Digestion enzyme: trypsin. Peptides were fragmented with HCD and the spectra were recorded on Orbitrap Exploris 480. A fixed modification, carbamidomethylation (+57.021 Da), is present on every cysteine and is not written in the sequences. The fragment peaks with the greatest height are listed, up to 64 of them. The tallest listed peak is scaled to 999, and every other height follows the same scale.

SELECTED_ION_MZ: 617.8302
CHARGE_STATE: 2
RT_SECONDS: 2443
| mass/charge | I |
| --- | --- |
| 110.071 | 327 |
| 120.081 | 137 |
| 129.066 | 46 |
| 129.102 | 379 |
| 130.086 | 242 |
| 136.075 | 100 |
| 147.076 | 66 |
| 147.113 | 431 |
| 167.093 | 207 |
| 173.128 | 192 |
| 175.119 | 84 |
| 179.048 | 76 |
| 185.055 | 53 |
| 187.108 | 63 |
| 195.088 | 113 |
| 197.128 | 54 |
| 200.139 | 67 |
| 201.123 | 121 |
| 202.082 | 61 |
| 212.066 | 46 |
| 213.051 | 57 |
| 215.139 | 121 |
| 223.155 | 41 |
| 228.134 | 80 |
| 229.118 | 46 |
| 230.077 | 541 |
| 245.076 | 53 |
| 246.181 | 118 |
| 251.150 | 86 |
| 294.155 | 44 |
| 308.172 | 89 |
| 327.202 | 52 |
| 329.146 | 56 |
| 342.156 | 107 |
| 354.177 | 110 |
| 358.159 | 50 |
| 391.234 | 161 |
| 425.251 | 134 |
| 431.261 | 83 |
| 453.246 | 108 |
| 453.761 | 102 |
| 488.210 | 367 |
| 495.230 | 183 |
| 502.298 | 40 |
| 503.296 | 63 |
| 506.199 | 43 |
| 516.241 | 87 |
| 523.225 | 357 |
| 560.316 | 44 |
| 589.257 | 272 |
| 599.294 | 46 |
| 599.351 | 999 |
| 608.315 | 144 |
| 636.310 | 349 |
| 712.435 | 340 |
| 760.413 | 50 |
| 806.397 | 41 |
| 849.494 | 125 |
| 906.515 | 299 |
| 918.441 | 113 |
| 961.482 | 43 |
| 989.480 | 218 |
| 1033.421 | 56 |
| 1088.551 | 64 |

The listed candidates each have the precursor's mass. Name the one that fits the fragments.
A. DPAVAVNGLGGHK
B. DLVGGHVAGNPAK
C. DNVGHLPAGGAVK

C (DNVGHLPAGGAVK). For the b and y ions, the match counts are 3 for A, 4 for B and 19 for C.

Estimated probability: 0.99
Assigned peaks:
y7	599.351
b2	230.077
y1	147.113
y1-H2O	129.102
b5	523.225
b6	636.310
y8	712.435
immonium H	110.071
y10	906.515
y1-NH3	130.086
b11	989.480
internal GH-CO	167.093
a5	495.230
a6	608.315
y9^2+	425.251
y9	849.494
y2	246.181
b10	918.441
internal GH	195.088
internal PAGGA	354.177
internal PAGGAV	453.246
y10^2+	453.761
internal GHL	308.172
internal HL	251.150
y5	431.261
internal GAV	228.134
b12	1088.551
y11^2+	503.296
a2	202.082
b2-NH3	213.051
b3	329.146
internal AG	129.066
b2-H2O	212.066
internal VGH	294.155
y12^2+	560.316
a11	961.482
b5-NH3	506.199
internal HL-CO	223.155
y6	502.298